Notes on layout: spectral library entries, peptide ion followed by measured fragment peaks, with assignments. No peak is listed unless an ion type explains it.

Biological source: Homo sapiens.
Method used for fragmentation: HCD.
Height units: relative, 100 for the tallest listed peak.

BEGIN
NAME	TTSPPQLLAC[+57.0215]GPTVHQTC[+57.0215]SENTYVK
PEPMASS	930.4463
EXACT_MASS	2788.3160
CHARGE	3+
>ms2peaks
	m/z=129.10, I=52 "y1-H2O"
	m/z=130.09, I=36 "y1-NH3"
	m/z=136.08, I=44 "imm. Y"
	m/z=147.11, I=49 "y1"
	m/z=175.11, I=26 "a2"
	m/z=185.09, I=82 "b2-H2O"
	m/z=203.10, I=17 "b2"
	m/z=246.18, I=39 "y2"
	m/z=272.12, I=43 "b3-H2O"
	m/z=323.17, I=30 "int. PPQ"
	m/z=339.20, I=29 "int. PQL"
	m/z=409.25, I=31 "y3"
	m/z=510.30, I=20 "y4"
	m/z=549.34, I=25 "int. PPQLL"
	m/z=620.38, I=22 "int. PPQLLA"
	m/z=683.81, I=30 "y11^2+"
	m/z=834.07, I=100 "y22^3+"
	m/z=840.42, I=18 "y7"
	m/z=860.91, I=15 "y15^2+"
	m/z=861.41, I=19 "y15^2+ 13C"
	m/z=940.92, I=38 "y16^2+"
	m/z=976.43, I=50 "y17^2+"
	m/z=1000.45, I=19 "y8"
	m/z=1032.99, I=32 "y18^2+"
	m/z=1080.54, I=16 "y19-H2O^2+"
	m/z=1089.53, I=27 "y19^2+"
	m/z=1101.49, I=44 "y9"
	m/z=1202.08, I=54 "y21^2+"
	m/z=1212.54, I=24 "y10-NH3"
	m/z=1229.56, I=27 "y10"
	m/z=1250.61, I=15 "y22^2+"
	m/z=1366.61, I=52 "y11"
	m/z=1720.82, I=17 "y15"
END
Posterior probability: 99%

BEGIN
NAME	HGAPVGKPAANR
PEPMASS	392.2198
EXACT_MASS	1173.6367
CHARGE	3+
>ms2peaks
	m/z=141.10, I=9 "int. AP-CO"
	m/z=158.09, I=2 "y1-NH3"
	m/z=167.09, I=2 "a2"
	m/z=169.10, I=10 "int. AP"
	m/z=169.13, I=8 "int. PV-CO"
	m/z=175.12, I=13 "y1"
	m/z=182.09, I=1 "b4^2+"
	m/z=186.09, I=1 "int. AN"
	m/z=186.12, I=29 "int. GK"
	m/z=195.09, I=21 "b2"
	m/z=197.13, I=5 "int. PV"
	m/z=226.12, I=4 "int. GAP"
	m/z=240.13, I=3 "int. PAA"
	m/z=248.11, I=18 "b3-H2O"
	m/z=254.15, I=2 "int. PVG"
	m/z=264.65, I=29 "y5^2+"
	m/z=266.12, I=43 "b3"
	m/z=272.14, I=4 "y2-NH3"
	m/z=285.19, I=2 "int. VGK"
	m/z=289.16, I=1 "y2"
	m/z=297.19, I=2 "int. KPA"
	m/z=325.19, I=3 "int. GAPV"
	m/z=343.17, I=2 "y3-NH3"
	m/z=354.18, I=2 "int. PAAN"
	m/z=354.21, I=1 "int. GKPA"
	m/z=360.20, I=16 "y3"
	m/z=363.18, I=7 "b4"
	m/z=372.71, I=2 "b8^2+"
	m/z=382.24, I=6 "int. PVGK"
	m/z=414.21, I=2 "y4-NH3"
	m/z=431.24, I=36 "y4"
	m/z=434.25, I=9 "a5"
	m/z=455.27, I=2 "y9^2+"
	m/z=462.25, I=10 "b5"
	m/z=491.27, I=5 "a6"
	m/z=501.26, I=3 "b6-H2O"
	m/z=511.26, I=11 "y5-NH3"
	m/z=519.27, I=9 "b6"
	m/z=528.29, I=100 "y5"
	m/z=647.36, I=2 "b7"
	m/z=656.39, I=2 "y6"
	m/z=713.41, I=9 "y7"
	m/z=812.48, I=2 "y8"
END
Posterior probability: 99%

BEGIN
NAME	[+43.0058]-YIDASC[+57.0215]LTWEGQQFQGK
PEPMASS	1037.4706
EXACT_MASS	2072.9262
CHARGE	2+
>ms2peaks
	m/z=120.08, I=7 "imm. F"
	m/z=129.10, I=22 "y1-H2O"
	m/z=136.08, I=20 "imm. Y"
	m/z=147.11, I=16 "y1"
	m/z=179.08, I=73 "a1"
	m/z=186.09, I=12 "int. GQ"
	m/z=186.12, I=6 "y2-H2O"
	m/z=204.13, I=47 "y2"
	m/z=207.08, I=95 "b1"
	m/z=215.14, I=5 "int. LT"
	m/z=229.12, I=17 "int. ID"
	m/z=257.12, I=8 "int. QQ"
	m/z=274.10, I=11 "int. DAS"
	m/z=274.12, I=5 "int. C[+57.0215]L"
	m/z=276.13, I=13 "int. QF"
	m/z=288.13, I=10 "int. TW"
	m/z=300.15, I=12 "int. IDA"
	m/z=314.15, I=17 "int. GQQ"
	m/z=314.18, I=18 "y3-H2O"
	m/z=315.17, I=32 "y3-NH3"
	m/z=316.13, I=8 "int. WE"
	m/z=320.16, I=37 "b2"
	m/z=332.19, I=28 "y3"
	m/z=375.17, I=12 "int. C[+57.0215]LT"
	m/z=387.19, I=8 "int. IDAS"
	m/z=435.19, I=100 "b3"
	m/z=479.26, I=49 "y4"
	m/z=501.21, I=12 "int. WEGQ"
	m/z=506.22, I=78 "b4"
	m/z=575.25, I=13 "b5-H2O"
	m/z=590.29, I=25 "y5-NH3"
	m/z=593.26, I=9 "b5"
	m/z=607.32, I=33 "y5"
	m/z=735.38, I=10 "y6"
	m/z=775.37, I=12 "y7-NH3"
	m/z=792.40, I=60 "y7"
	m/z=904.42, I=11 "y8-NH3"
	m/z=921.44, I=42 "y8"
	m/z=949.40, I=5 "b8-H2O"
	m/z=1107.52, I=42 "y9"
	m/z=1208.56, I=31 "y10"
END
Posterior probability: 99%